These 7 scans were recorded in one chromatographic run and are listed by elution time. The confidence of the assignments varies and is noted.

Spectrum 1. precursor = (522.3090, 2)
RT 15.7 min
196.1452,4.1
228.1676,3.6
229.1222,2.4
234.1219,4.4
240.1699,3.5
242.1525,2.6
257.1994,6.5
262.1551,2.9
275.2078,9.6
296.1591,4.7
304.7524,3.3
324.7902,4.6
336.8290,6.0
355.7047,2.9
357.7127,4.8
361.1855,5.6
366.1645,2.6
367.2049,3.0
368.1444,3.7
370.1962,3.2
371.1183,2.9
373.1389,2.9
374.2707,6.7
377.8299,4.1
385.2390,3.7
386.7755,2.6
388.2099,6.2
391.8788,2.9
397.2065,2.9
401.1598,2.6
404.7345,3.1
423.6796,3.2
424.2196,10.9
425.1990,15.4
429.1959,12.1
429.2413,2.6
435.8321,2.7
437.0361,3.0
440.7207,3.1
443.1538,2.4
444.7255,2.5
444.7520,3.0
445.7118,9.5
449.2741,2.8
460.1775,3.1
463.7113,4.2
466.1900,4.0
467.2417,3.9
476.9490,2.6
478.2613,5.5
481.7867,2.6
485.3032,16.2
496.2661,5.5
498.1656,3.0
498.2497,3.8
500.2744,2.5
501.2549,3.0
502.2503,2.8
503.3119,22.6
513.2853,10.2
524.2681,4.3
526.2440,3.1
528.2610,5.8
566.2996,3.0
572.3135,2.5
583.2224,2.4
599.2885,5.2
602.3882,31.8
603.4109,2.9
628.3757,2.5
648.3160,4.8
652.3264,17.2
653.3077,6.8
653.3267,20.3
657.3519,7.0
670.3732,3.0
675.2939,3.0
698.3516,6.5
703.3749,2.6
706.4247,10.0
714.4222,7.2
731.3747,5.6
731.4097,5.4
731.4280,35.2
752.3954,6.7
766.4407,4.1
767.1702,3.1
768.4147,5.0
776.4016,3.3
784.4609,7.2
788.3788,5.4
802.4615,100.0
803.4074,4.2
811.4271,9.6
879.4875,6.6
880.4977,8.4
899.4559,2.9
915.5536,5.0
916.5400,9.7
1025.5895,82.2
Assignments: none made
Peptide candidates: not identified

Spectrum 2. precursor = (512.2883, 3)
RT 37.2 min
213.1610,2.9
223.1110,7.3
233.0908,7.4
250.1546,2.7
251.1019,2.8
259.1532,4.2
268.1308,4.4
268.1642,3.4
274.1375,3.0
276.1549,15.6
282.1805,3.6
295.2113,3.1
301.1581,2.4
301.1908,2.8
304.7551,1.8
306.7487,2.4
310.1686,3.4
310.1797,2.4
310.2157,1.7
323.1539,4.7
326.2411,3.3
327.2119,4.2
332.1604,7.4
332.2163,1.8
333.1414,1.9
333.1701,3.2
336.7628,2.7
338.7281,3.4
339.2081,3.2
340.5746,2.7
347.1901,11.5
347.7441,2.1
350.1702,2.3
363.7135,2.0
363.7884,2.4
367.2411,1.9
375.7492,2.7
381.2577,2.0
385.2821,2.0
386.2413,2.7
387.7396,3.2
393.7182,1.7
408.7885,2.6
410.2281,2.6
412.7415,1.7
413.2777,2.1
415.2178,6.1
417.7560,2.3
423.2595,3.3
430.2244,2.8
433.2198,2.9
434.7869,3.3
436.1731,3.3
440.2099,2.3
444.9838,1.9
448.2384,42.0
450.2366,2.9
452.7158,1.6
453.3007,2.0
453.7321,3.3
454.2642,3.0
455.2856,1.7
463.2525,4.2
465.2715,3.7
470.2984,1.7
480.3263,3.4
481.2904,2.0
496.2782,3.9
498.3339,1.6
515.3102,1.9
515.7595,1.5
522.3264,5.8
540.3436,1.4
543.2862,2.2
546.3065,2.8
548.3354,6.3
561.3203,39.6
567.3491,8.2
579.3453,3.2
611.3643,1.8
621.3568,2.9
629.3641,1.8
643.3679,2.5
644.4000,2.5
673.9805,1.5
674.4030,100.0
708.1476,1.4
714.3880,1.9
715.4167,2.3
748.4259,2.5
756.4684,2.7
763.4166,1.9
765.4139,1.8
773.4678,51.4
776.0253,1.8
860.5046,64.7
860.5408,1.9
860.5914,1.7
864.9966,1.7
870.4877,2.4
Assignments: none made
Peptide candidates: no reliable match

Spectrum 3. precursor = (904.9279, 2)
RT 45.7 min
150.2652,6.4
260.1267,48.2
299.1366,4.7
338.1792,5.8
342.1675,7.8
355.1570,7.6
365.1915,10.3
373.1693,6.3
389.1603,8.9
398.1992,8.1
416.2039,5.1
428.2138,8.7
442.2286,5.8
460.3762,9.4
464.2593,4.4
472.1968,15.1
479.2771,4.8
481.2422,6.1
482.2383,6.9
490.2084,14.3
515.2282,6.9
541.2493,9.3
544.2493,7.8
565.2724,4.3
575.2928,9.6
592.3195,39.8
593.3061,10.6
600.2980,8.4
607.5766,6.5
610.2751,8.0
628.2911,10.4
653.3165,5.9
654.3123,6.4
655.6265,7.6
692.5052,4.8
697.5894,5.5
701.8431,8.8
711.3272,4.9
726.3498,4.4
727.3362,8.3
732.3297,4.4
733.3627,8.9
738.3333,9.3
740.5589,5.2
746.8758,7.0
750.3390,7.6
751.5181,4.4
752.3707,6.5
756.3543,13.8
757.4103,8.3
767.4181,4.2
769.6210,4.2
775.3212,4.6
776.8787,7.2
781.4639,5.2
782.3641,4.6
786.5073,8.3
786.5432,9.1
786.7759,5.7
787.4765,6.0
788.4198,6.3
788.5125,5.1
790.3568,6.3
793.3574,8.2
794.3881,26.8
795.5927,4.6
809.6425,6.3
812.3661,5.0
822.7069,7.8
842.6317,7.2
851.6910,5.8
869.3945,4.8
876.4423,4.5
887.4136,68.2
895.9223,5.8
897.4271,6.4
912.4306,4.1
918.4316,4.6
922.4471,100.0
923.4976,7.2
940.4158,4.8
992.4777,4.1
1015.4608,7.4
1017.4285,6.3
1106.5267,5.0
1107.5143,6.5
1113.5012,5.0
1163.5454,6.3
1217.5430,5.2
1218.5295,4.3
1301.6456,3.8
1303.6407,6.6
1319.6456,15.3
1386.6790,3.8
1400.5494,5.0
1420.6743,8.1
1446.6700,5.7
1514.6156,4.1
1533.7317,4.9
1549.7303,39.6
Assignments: none made
Peptide candidates: none found

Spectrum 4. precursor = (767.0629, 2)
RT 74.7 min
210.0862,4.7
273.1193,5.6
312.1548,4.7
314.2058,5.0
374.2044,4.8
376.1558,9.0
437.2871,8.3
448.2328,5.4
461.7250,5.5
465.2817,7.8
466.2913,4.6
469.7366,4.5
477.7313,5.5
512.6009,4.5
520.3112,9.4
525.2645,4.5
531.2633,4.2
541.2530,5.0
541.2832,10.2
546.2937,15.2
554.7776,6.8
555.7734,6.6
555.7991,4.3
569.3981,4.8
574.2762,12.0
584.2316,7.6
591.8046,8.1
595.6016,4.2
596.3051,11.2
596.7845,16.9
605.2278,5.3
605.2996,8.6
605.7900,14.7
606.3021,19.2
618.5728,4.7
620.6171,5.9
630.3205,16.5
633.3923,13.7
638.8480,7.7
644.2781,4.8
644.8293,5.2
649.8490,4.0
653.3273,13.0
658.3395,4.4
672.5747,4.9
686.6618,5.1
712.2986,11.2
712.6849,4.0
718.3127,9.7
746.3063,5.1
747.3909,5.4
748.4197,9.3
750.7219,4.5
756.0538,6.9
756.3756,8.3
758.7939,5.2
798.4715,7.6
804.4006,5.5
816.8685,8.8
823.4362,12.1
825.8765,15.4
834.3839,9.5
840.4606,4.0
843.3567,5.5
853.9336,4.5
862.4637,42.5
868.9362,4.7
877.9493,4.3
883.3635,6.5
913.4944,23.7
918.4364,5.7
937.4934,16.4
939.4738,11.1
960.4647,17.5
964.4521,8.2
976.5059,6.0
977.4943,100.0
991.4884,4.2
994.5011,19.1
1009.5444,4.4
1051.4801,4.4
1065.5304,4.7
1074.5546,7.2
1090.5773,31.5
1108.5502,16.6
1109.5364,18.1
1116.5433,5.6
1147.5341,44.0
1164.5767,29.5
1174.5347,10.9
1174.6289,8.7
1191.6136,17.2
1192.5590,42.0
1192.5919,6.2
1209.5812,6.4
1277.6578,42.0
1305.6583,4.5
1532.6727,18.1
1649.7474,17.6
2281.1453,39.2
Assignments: none made
Peptide candidates: unidentified
Some peaks fit a peptide that may have been co-isolated: IITHPNFNGNTLDNDIM(ox)LIK/3 at m/z 767.06, with b_4 465.2817, b_8 937.4934, y_8 977.4943, y_9 1090.5773, b_10 1108.5502

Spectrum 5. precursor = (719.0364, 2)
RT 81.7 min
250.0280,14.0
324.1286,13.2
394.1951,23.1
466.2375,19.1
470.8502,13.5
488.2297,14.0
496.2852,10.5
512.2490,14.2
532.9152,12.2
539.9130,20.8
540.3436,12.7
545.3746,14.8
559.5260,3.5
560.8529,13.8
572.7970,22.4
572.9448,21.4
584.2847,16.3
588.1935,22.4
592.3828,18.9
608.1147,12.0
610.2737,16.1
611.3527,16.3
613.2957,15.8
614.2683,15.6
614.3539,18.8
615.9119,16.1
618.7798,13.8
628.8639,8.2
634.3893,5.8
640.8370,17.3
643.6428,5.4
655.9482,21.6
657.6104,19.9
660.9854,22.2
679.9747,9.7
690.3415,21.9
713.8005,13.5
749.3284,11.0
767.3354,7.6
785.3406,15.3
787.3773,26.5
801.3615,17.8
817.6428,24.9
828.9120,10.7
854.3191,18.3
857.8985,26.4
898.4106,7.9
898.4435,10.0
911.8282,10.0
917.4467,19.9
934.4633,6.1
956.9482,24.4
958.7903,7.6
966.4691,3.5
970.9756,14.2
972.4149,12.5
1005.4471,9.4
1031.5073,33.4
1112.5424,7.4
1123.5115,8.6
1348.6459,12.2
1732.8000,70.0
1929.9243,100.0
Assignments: none made
Peptide candidates: not identified

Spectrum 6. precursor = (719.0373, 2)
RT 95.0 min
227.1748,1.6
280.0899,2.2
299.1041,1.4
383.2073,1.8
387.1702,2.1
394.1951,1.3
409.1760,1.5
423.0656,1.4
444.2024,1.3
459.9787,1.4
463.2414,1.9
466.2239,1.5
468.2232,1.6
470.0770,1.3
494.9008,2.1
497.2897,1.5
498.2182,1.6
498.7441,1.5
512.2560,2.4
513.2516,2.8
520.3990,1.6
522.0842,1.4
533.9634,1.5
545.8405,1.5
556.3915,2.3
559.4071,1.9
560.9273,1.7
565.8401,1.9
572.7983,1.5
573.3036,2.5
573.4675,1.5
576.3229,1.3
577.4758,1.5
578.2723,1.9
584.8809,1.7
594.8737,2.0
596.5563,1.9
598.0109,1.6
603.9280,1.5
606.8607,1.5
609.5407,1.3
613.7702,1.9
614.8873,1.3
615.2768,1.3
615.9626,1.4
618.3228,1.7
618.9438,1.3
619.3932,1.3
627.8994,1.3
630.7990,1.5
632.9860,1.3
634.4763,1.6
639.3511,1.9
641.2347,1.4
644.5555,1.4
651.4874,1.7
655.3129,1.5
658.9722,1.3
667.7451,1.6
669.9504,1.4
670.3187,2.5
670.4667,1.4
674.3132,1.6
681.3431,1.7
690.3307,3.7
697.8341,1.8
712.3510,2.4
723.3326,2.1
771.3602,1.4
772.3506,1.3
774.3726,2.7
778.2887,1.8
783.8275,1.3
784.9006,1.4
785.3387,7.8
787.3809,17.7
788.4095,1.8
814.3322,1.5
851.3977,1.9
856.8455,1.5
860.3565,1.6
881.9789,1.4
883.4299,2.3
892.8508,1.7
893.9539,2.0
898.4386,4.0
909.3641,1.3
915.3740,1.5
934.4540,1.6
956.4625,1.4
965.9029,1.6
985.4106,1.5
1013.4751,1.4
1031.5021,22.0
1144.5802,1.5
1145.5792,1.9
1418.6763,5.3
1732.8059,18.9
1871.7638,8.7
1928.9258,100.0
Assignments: none made
Peptide candidates: none found
Some peaks fit a peptide that may have been co-isolated: LIPVWEASDLPFPSHYQR/3 at m/z 719.04, with b_2 227.1748, y_5 690.3307, y_6 787.3809, y_7 934.4540, y_8 1031.5021, y_14 1732.8059, y_16 1928.9258

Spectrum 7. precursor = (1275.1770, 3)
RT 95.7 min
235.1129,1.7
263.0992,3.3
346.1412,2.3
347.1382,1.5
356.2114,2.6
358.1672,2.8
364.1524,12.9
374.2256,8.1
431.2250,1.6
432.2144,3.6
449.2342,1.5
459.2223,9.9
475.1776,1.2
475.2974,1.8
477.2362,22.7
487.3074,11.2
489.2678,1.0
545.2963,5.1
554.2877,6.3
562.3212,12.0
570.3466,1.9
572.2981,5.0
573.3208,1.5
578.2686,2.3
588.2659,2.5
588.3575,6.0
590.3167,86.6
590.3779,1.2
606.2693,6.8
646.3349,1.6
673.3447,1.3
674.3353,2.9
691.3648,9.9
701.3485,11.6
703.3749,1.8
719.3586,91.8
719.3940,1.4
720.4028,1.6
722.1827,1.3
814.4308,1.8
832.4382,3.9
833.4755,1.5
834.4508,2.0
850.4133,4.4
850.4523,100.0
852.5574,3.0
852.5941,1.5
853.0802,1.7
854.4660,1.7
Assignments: none made
Peptide candidates: no peptide assigned

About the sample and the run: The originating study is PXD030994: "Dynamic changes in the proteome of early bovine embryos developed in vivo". organism=Bos taurus. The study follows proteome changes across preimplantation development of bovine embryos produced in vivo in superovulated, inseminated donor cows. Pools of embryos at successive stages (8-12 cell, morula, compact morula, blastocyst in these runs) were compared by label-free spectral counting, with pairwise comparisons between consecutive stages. Digestion was done with trypsin. The experiment used timsTOF Pro as its mass spectrometer.